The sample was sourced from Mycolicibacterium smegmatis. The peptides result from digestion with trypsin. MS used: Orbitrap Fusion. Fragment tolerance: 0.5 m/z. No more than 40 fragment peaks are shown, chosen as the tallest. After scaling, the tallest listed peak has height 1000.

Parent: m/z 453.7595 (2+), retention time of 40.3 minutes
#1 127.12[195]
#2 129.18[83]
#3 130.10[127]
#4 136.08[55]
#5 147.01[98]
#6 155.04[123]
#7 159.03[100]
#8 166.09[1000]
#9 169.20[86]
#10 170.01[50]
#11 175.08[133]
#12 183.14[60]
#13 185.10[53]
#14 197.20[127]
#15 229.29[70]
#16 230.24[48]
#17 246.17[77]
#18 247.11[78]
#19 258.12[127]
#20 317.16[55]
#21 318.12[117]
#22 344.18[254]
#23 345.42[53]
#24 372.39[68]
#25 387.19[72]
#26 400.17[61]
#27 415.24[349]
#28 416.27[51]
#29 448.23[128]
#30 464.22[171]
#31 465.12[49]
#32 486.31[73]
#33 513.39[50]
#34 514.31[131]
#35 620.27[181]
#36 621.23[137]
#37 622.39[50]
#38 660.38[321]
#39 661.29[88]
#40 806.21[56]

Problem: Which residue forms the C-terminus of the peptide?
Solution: Lysine, written K.

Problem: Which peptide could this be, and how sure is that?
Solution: VM[Oxidation]PVFAVK (confident)

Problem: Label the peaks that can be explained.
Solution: 147.01 is y1, 246.17 is y2, 317.16 is y3, 464.22 is y4, 660.38 is y6, 247.11 is b2, 344.18 is b3, 130.10 is y1-NH3, 415.24 is a4, 465.12 is y4 iso1

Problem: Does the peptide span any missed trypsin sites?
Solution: There are none.